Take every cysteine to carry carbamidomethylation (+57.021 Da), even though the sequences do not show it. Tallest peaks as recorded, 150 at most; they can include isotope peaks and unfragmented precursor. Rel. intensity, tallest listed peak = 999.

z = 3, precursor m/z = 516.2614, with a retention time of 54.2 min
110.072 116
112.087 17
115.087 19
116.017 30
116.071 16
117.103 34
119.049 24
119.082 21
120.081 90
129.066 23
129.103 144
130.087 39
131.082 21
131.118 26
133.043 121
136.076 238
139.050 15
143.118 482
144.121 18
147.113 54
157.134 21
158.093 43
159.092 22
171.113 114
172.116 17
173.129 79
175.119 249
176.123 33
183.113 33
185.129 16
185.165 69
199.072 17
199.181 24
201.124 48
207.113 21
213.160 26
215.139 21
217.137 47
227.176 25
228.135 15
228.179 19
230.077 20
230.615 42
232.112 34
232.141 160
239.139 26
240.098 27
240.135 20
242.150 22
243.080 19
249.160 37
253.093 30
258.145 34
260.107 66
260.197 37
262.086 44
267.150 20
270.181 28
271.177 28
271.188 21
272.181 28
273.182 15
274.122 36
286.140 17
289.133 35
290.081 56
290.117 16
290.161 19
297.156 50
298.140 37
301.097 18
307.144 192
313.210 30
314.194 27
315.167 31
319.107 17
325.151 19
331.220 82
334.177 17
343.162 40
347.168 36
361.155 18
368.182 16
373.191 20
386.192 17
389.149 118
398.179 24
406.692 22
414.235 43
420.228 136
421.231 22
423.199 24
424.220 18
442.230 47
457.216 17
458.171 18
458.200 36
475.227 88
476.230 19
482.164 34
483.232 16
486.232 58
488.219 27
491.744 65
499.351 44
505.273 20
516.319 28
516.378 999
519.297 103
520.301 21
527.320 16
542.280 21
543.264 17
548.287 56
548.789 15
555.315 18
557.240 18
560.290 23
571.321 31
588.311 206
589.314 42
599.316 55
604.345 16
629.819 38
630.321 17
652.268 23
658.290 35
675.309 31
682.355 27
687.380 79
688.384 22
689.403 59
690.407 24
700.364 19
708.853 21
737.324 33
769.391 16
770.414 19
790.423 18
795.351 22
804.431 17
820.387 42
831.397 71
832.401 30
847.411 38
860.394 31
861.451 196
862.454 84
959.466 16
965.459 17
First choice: KEGGGGITCVLQDGR - very high
Chemical formula: C62H107N21O23S
Mass error: +3.5 ppm
Backbone bonds with an ion: 11 of 14
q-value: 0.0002
Protein: Oxygen-dependent coproporphyrinogen-III oxidase, mitochondrial (Cpox, P36552)
Matched peaks:
* 175.119 = y1
* 232.141 = y2
* 347.168 = y3
* 475.227 = y4
* 588.311 = y5
* 687.380 = y6
* 847.411 = y7
* 258.145 = b2
* 315.167 = b3
* 486.232 = b6
* 599.316 = b7
* 700.364 = b8
* 860.394 = b9
* 959.466 = b10
* 158.093 = y1-17
* 457.216 = y4-18
* 458.200 = y4-17
* 240.135 = b2-18
* 297.156 = b3-18
* 298.140 = b3-17
* 682.355 = b8-18
* 571.321 = a7
* 832.401 = a9
* 361.155 = int. TCV
* 373.191 = int. CVL
* 112.087 = imm R-17
* 133.043 = imm C(cam)
* 176.123 = y1 iso1
* 476.230 = y4 iso1
* 589.314 = y5 iso1
* 688.384 = y6 iso1
Probable second peptide in the scan: AVGDGIVLCK/2 at m/z 516.28, with y1 147.113, b2 171.113, b3 228.135, y2 307.144, b4 343.162, y3 420.228, y4 519.297, y6 689.403, y7 804.431, y8 861.451

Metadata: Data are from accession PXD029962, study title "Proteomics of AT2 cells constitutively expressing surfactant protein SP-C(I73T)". Source species: Mus musculus. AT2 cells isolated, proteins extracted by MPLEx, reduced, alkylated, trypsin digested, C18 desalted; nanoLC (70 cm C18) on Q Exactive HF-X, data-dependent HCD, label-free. Experimental condition: strain: C57BL/6J; material: isolated lung alveolar type 2 cells; genotype: wild type (WT/CreERT). Cleavage enzyme: trypsin. Fragmentation = HCD.